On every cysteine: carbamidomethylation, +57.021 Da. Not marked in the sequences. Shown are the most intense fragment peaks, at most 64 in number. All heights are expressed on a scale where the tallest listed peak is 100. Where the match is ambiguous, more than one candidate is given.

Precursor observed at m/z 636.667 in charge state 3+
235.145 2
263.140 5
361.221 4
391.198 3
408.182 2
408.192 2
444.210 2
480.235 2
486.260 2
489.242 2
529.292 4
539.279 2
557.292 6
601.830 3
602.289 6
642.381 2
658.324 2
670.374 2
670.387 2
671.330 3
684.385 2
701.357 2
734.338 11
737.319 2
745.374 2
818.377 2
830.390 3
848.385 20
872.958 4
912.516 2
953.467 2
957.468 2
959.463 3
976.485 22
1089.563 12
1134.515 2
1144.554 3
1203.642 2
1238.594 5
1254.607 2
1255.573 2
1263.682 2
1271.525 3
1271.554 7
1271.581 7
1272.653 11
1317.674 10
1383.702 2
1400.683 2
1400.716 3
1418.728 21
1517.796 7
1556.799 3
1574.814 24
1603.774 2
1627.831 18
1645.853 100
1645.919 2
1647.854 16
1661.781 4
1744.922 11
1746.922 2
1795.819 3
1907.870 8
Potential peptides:
#1 YVAGVTDIIKNNSGDSVR (confidence 99%)
PTMs: none
Formula: C81H134N24O29
Matched intensity: 69%
Observed mass: 1906.979 Da
Residues whose order the peaks leave open: N12-D15, S16-R18
Explained peaks: a2 = 235.145, b2 = 263.140, y3 = 361.221, b4 = 391.198, y9-NH3++ = 480.235, y11++ = 601.830, y6-H2O = 602.289, y13-NH3++ = 701.357, y7 = 734.338, y8 = 848.385, y17++ = 872.958, y9-NH3 = 959.463, y9 = 976.485, y10 = 1089.563, y12 = 1317.674, y13-H2O = 1400.716, y13 = 1418.728, y14 = 1517.796, y15-H2O = 1556.799, y15 = 1574.814, y16-H2O = 1627.831, y16 = 1645.853, y17 = 1744.922

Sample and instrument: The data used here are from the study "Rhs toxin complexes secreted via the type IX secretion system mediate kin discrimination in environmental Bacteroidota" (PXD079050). The biological material was derived from Chryseobacterium nematophagum. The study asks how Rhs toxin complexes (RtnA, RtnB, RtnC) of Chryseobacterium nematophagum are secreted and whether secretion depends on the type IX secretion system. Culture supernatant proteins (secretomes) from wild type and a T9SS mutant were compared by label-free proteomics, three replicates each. Recorded for this sample: material: culture supernatant (secreted proteins); time: overnight culture; extract: TCA precipitation. Digestion protease: trypsin. These spectra were measured on timsTOF HT.